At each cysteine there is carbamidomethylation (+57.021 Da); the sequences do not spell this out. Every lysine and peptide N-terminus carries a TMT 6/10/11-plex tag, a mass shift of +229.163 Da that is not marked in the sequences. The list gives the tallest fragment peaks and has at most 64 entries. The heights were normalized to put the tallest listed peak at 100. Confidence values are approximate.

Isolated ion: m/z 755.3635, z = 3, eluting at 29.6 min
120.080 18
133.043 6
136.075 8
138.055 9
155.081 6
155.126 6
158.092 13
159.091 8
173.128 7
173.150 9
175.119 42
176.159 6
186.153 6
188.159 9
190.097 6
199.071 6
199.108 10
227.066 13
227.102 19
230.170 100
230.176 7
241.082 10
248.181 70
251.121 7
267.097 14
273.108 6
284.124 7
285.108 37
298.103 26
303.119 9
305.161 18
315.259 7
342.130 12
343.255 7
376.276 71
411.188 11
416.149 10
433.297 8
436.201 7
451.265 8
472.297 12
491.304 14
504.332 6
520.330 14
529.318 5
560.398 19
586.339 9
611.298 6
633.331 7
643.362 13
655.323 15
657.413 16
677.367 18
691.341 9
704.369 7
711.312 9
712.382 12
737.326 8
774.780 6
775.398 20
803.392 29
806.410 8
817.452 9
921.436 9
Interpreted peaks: y1+ at 376.276; y2+ at 491.304; y4+ at 677.367; y5+ at 806.410; y6+ at 921.436; b1+ at 343.255; b2+ at 472.297; b3+ at 529.318; b4+ at 586.339; b5+ at 643.362; b6+ at 803.392; a1+ at 315.259; a6+ at 775.398; int(GPE) at 284.124; int(PED) at 342.130; imm(C(cam)) at 133.043; tag ion at 230.170
Call: LEGGGCLSGGPEDEGEDK - 99%
Molecular formula: C87[13C]8H152N22[15N]2O37S | Error: +0.3 ppm | Matched intensity: 37% | Backbone bonds with an ion: 11 of 17 | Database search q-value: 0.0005 | From protein: Ets2 repressor factor (Erf, A0ABK0LUR4) | Taxon: Rattus norvegicus | Precursor neutral mass: 2263.069 Da

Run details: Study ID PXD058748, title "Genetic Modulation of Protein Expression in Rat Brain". The specimen is from Rattus norvegicus. Experimental condition: material: whole brain. Cleavage enzyme: trypsin. Mass spectrometer: Orbitrap Fusion. Fragmentation method: HCD.